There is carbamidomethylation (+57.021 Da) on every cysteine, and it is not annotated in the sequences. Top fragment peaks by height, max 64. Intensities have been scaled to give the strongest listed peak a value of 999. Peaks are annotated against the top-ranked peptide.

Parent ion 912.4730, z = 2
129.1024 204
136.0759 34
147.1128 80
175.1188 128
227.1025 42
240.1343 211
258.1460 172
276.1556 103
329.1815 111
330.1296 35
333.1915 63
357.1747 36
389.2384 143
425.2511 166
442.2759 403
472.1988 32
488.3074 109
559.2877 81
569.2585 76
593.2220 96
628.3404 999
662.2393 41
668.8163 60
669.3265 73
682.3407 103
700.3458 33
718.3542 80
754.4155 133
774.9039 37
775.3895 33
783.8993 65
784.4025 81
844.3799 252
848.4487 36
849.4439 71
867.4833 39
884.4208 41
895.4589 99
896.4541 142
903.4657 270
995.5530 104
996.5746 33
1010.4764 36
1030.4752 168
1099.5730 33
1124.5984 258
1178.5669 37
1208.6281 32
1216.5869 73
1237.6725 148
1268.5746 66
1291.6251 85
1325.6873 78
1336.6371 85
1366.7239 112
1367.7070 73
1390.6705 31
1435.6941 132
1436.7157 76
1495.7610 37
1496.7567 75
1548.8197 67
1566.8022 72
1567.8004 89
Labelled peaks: y1 +K (147.1128) | y2 +E (276.1556) | y3 +I (389.2384) | y4 +V (488.3074) | y6 +HE (754.4155) | y7 +L (867.4833) | y8 +Q (995.5530) | y9 +E (1124.5984) | y10 +I (1237.6725) | y11 +E (1366.7239) | y12 +E (1495.7610) | y13 +A (1566.8022) | y13++ (783.8993) | b2 +EK (258.1460) | b3 +A (329.1815) | b6 +EEI (700.3458) | b11 (1336.6371) | b11++ (668.8163) | b12 +V (1435.6941) | b12++ (718.3542) | b13 +I (1548.8197) | b13++ (774.9039) | y1-H2O (129.1024) | y7-H2O++ (425.2511) | y13-NH3++ (775.3895) | b2-H2O (240.1343) | b5-H2O (569.2585) | b6-H2O (682.3407) | parent-H2O++ (903.4657) | internal-AEE (330.1296) | y13++ M+1 (784.4025) | y13 M+1 (1567.8004)
Interpretation: EKAEEIEQLHEVIEK [almost certain]
Mass error: +0.1 ppm
Intensity explained: 49%
Cleavages seen: 12 of 14
Protein's organism: Homo sapiens

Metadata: Species: Homo sapiens. Experimental condition: run type: fraction series; strain: Hep3B; material: cells; health: hepatocellular carcinoma; method: Q Exactive, data-dependent LC-MS/MS; fraction: fraction 18. Acquired with HCD fragmentation.